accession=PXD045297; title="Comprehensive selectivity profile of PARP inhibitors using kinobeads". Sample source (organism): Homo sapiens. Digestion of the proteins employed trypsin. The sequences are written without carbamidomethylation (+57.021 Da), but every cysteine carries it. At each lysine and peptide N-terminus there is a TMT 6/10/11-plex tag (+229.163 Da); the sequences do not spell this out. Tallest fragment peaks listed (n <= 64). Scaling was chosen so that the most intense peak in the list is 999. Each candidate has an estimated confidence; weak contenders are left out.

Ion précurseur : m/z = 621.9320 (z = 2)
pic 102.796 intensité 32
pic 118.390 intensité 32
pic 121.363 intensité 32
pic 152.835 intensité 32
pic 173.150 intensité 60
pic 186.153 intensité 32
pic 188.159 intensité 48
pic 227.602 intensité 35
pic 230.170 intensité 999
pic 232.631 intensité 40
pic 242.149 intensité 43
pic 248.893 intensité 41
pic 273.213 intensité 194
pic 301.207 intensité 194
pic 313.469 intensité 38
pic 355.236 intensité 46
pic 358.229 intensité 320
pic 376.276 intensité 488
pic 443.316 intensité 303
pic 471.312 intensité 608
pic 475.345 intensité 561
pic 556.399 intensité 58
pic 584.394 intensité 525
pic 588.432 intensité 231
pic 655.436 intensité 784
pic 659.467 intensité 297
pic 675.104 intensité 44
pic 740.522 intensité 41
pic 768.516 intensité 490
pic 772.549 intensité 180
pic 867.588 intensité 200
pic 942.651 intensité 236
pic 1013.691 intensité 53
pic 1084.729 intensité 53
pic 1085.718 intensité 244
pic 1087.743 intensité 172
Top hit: AGLLAIVK, 0.99
PTMs: only the fixed ones; Chemical formula: C53[13C]8H109N11[15N]2O13; Explained intensity: 87%; Bond coverage: 7 of 7; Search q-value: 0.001; Protein match: Protein FAM222B (FAM222B, Q8WU58); Taxon: Homo sapiens; Observed mass: 1241.849 Da
Peak annotations:
230.170 → cleaved tag
273.213 → a1
301.207 → b1
355.236 → internal-GLLA
358.229 → b2
376.276 → y1
443.316 → y6^2
471.312 → b3
475.345 → y2
556.399 → a4
584.394 → b4
588.432 → y3
655.436 → b5
659.467 → y4
740.522 → a6
768.516 → b6
772.549 → y5
867.588 → b7
942.651 → y7